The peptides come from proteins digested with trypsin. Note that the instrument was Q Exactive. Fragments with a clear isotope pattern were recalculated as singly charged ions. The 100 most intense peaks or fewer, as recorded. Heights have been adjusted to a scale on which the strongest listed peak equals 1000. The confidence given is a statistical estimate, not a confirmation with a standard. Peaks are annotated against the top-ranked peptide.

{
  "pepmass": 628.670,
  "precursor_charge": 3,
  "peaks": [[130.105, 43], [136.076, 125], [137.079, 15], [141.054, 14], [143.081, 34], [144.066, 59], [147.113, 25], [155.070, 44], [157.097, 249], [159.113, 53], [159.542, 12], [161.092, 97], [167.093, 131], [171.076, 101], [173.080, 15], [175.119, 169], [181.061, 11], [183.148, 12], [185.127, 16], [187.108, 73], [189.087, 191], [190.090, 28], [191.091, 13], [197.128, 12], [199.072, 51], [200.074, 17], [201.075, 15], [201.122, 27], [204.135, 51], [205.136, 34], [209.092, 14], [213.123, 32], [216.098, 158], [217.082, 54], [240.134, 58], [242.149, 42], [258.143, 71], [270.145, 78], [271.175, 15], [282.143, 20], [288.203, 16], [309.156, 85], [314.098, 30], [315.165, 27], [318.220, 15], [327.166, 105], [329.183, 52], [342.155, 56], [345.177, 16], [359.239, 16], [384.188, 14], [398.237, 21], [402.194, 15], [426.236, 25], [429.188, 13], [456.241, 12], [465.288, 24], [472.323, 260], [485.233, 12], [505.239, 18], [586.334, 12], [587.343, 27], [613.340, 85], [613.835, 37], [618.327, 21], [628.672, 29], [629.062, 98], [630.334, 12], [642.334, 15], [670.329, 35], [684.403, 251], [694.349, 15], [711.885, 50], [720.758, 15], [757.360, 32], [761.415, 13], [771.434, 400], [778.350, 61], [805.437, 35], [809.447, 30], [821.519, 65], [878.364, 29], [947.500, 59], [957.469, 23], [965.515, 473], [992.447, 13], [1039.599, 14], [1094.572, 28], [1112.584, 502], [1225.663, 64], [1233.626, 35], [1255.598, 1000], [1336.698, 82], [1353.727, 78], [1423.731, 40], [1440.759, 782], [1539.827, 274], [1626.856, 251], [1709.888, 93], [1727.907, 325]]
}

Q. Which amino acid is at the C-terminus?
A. R = arginine.

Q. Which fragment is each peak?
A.
y1 +R	175.119
y2 +I	288.203
y3 +A	359.239
y4 +L	472.323
y6 +PD	684.403
y7 +S	771.434
y8 +H[Carbamidomethyl]	965.515
y9 +F	1112.584
y10 +I	1225.663
y10 2+	613.340
y11 +Q	1353.727
y12 +S	1440.759
y13 +V	1539.827
y14 +S	1626.856
y15 +T	1727.907
b2 +GV	157.097
b3 +T	258.143
b4 +S	345.177
b16	1709.888
y2-NH3	271.175
y8-H2O	947.500
y9-H2O	1094.572
y11-NH3	1336.698
y12-NH3	1423.731
y12-H2O 2+	711.885
y13-H2O 2+	761.415
b3-H2O	240.134
b4-H2O	327.166
b5-H2O	426.236
p 3+	628.672
internal SV-CO	159.113
internal TS-CO	161.092
internal TS-H2O	171.076
internal LA	185.127
internal SV	187.108
internal TS	189.087
internal VT	201.122
internal SQ	216.098
internal QI	242.149
internal VSQ	315.165
internal SQI	329.183
internal FH[Carbamidomethyl]	342.155
internal FH[Carbamidomethyl]S	429.188
internal TS iso1	190.090

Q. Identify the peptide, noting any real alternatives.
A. GVTSVSQIFH[Carbamidomethyl]SPDLAIR
Match confidence: very likely, 90%
Alternatives: -

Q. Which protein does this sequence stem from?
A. Plasma protease C1 inhibitor (SERPING1, P05155), residues 217 to 233.

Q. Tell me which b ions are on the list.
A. b2, b3, b4 and b16.

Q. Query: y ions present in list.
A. y1, y2, y3, y4, y6, y7, y8, y9, y10, y11, y12, y13, y14 and y15.

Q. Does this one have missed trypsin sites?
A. The peptide contains none.